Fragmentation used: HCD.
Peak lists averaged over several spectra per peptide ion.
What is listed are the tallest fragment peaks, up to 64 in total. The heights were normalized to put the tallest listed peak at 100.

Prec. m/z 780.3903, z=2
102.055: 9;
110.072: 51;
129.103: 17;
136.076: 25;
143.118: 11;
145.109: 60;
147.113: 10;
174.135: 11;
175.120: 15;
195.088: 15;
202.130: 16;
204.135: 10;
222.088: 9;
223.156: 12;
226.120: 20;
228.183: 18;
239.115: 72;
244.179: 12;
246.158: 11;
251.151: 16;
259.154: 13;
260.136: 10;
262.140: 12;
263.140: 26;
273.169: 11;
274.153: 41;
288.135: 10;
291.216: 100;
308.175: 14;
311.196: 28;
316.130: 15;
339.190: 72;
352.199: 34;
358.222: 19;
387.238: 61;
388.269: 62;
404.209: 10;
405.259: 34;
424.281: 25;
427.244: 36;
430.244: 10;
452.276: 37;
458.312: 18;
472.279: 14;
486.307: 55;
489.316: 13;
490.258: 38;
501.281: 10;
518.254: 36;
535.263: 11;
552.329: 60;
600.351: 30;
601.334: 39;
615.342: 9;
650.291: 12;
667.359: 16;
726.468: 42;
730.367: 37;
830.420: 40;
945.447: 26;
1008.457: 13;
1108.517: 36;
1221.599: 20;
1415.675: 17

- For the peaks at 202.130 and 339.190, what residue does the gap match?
  Difference 137.060, in line with histidine (H) (residue mass 137.059).

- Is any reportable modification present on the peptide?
  Yes, the peptide bears an iTRAQ 4-plex tag on the N-terminus and an iTRAQ 4-plex tag on K10.

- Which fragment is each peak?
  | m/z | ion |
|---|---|
| 291.216 | y1 +K[iTRAQ4plex] |
| 405.259 | y2 +N |
| 552.329 | y3 +F |
| 667.359 | y4 +D |
| 830.420 | y5 +Y |
| 945.447 | y6 +D |
| 1108.517 | y7 +Y |
| 1221.599 | y8 +L |
| 202.130 | b1 +[iTRAQ4plex]-G |
| 339.190 | b2 +H |
| 452.276 | b3 +L |
| 615.342 | b4 +Y |
| 730.367 | b5 +D |
| 1008.457 | b7 +YD |
| 174.135 | a1 |
| 311.196 | a2 |
| 424.281 | a3 |
| 110.072 | imm. H |
| 136.076 | imm. Y |
| 145.109 | cleaved tag |

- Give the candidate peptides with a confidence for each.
  [iTRAQ4plex]-GHLYDYDFNK[iTRAQ4plex] (0.99)

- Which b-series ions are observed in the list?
  b1, b2, b3, b4, b5 and b7.

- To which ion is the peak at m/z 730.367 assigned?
  Identity of m/z 730.367: b5 - the first 5 residues (GHLYD), charge 1+.